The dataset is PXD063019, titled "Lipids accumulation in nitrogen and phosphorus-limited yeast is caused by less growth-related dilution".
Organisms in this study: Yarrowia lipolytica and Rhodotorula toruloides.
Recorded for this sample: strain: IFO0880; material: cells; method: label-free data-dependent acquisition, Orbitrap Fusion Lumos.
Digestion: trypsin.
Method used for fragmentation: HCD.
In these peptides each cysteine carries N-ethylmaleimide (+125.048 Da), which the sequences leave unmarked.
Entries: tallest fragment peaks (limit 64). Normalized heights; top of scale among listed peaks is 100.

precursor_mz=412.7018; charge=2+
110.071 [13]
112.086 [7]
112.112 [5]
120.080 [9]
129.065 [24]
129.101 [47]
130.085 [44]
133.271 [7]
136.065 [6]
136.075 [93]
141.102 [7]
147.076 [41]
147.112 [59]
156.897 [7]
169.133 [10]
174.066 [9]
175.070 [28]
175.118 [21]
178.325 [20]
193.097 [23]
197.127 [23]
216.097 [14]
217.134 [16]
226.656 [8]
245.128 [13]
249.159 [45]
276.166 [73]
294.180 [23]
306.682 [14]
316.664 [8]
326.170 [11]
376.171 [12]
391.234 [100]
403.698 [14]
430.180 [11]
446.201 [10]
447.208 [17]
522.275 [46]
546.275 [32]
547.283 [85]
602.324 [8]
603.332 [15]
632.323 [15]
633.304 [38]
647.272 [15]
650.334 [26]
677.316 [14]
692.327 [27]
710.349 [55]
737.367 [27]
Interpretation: SSQMPFK
Match probability: 99%
Modifications: none | Elemental formula: C36H57N9O11S | Monoisotopic mass: 823.3898 Da | Precursor error: -0.9 ppm | Bonds covered: 6 of 6 | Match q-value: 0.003 | Precursor neutral mass: 823.389 Da | Order not fixed by the main ion series: none
Fragment assignments: imm(F) at 120.080 | y1-H2O at 129.101 | y1-NH3 at 130.085 | a2 at 147.076 | y1 at 147.112 | b2 at 175.070 | y2 at 294.180 | int MPF at 376.171 | y3 at 391.234 | parent-H2O^2+ at 403.698 | y4 at 522.275 | y5-NH3 at 633.304 | y5 at 650.334 | y6 at 737.367